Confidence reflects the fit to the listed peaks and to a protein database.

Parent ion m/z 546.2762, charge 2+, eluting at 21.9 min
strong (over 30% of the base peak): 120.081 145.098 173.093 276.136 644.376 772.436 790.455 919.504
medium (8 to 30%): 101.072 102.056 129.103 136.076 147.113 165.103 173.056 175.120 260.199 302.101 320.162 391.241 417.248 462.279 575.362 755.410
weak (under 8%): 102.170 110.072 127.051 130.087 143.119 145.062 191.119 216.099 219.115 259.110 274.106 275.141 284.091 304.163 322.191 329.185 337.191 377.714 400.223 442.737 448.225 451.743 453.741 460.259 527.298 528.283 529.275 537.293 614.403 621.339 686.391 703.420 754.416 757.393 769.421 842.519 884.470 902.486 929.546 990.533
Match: DGESQLAMLK
Probability: 0.99
PTMs: none
Mass error: +4.6 ppm
Explained intensity: 39%
Backbone bonds with an ion: 8 of 9
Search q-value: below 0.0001
Source protein: Antifreeze-like/N-acetylneuraminic acid synthase C-terminal (DEACI_2064, A0A8S0WRA5)
Location: 120-129
Protein's organism: Acididesulfobacillus acetoxydans
Peaks accounted for:
y_1 147.11
y_2 260.20
y_3 391.24
y_4 462.28
y_5 575.36
y_6 703.42
y_7 790.46
y_8 919.50
y_8^2 460.26
b_2 173.06
b_3 302.10
y_1-H2O 129.10
y_1-NH3 130.09
y_6-NH3 686.39
y_7-H2O 772.44
y_8-NH3 902.49
y_8-NH3^2 451.74
b_3-H2O 284.09
a_2 145.06
a_3 274.11
int SQL 329.19
int SQLA 400.22
imm(Q) 101.07
imm(E) 102.06
Further peaks fit a co-eluting peptide: TAFQVQLER (2+), giving b_2 173.09, y_1 175.12, y_2 304.16, b_3 320.16, y_3 417.25, b_4 448.23, y_5 644.38

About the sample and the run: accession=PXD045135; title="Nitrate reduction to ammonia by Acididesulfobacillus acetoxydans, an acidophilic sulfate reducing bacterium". Species: Acididesulfobacillus acetoxydans. Protein digestion was performed with trypsin. These are HCD spectra acquired on Orbitrap Exploris 480.